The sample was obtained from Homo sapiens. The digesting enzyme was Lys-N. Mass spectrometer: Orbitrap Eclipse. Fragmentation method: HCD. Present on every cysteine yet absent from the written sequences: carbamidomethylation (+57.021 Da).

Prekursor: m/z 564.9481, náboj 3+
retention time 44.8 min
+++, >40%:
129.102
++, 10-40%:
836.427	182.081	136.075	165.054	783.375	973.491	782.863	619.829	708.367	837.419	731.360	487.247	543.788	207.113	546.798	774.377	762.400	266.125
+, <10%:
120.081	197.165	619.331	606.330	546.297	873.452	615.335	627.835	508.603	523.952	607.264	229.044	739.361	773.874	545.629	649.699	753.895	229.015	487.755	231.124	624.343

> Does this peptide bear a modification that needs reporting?
No modification to report.

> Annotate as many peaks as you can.
708.367  y5+
836.427  y6+
973.491  y7+
487.247  y7++
543.788  y8++
739.361  y11++
782.863  y12++
607.264  b5+
773.874  y12-H2O++
120.081  immonium F
136.075  immonium Y
774.377  y12-H2O++ M+1

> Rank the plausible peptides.
KSFEDIHQYREQI [secure, 99%]